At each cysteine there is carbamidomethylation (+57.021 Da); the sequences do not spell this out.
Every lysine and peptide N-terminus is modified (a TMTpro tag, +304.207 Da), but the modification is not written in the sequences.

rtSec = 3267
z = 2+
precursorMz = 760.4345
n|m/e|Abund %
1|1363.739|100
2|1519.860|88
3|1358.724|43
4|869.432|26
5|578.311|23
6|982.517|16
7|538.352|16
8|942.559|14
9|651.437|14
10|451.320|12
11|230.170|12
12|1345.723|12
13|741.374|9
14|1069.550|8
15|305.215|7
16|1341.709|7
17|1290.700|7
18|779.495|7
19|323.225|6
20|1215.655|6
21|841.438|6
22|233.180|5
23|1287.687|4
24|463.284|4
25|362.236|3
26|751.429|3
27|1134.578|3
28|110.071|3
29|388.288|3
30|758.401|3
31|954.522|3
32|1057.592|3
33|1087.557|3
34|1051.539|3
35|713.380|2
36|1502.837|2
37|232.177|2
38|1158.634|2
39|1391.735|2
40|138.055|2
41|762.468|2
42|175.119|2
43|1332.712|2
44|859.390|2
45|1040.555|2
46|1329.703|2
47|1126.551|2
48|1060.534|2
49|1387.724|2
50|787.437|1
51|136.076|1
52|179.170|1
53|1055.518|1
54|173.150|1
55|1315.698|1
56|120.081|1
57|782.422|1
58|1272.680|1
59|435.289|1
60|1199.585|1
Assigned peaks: 451.320 (y1); 538.352 (y2); 651.437 (y3); 779.495 (y4); 942.559 (y5); 1057.592 (y6); 1158.634 (y7); 362.236 (b1); 463.284 (b2); 578.311 (b3); 741.374 (b4); 869.432 (b5); 982.517 (b6); 1069.550 (b7); 762.468 (y4-NH3); 1040.555 (y6-NH3); 1051.539 (b7-H2O); 435.289 (a2); 713.380 (a4); 841.438 (a5); 954.522 (a6); 751.429 (prec-H2O^2); 1519.860 (prec); 136.076 (imm. Y); 305.215 (intact tag)
Assignment: GTDYQLSK
Reliability: high
Could also be: none found
Share of listed intensity explained: 53%
Source protein: Tyrosine--tRNA ligase, cytoplasmic (Yars1, Q4KM49)
Position in protein: 120-127
Order not shown by the fragments: none

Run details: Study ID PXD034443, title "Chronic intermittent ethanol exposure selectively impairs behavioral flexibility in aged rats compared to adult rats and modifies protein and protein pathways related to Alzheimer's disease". Origin (species): Rattus norvegicus. Conditions of this sample: material: hippocampus; time: young adult (8 weeks old at start); tmt mix: ethanol gavage and water gavage rats; fraction: 3. Enzyme: trypsin. The mass spectrometer was Q Exactive HF.